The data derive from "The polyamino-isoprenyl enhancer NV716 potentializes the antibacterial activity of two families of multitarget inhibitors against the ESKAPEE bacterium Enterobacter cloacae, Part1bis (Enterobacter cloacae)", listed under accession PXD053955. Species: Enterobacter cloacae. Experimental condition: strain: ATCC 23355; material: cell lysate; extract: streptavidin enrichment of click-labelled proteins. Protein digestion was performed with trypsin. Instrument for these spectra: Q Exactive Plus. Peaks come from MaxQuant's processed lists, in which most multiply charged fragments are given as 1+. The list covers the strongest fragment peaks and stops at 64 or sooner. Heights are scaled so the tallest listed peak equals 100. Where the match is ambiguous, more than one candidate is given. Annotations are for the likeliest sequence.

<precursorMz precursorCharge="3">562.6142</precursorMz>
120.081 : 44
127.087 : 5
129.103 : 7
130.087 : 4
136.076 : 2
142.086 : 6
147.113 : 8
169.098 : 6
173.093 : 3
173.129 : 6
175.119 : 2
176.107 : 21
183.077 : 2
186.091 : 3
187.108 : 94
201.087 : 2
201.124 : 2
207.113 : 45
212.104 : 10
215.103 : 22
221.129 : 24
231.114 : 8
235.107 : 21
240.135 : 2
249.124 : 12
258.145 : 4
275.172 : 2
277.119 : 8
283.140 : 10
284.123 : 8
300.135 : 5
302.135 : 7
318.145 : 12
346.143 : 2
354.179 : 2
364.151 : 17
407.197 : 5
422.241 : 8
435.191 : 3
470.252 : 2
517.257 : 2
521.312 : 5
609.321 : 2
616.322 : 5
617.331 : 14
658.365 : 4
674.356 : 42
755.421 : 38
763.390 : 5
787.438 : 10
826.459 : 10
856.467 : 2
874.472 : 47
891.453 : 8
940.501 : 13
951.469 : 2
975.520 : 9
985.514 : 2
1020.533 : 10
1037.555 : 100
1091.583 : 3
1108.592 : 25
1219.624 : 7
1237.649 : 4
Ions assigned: 147.11 = y1, 275.17 = y2, 422.24 = y3, 521.31 = y4, 658.37 = y5, 755.42 = y6, 826.46 = y7, 940.50 = y8, 1037.56 = y9, 1108.59 = y10, 215.10 = b2, 302.14 = b3, 129.10 = y1-H2O, 130.09 = y1-NH3, 258.15 = y2-NH3, 1020.53 = y9-NH3, 1219.62 = y11-H2O, 284.12 = b3-H2O, 187.11 = a2, 169.10 = internal AP, 173.09 = internal EA-CO, 183.08 = internal EA-H2O, 201.09 = internal EA, 207.11 = internal SF-CO, 212.10 = internal PN, 235.11 = internal SF, 249.12 = internal FE-CO, 277.12 = internal FE, 283.14 = internal APN, 346.14 = internal SFE-H2O, 354.18 = internal APNA, 364.15 = internal SFE, 435.19 = internal SFEA, 517.26 = internal PNAPH, 616.32 = internal PNAPHV, 120.08 = Imm-F
Candidate peptides:
#1 DVSFEAPNAPHVFQK [almost certain]
Mods: none | Mass error: -0.1 ppm | Matched intensity: 69% | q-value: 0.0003 | Protein match: Protein-export protein SecB (secB, A0A3B7QJ80) | Protein positions: 20-34 | Precursor neutral mass: 1684.821 Da | Residues whose order the peaks leave open: D1-V2, F4-E5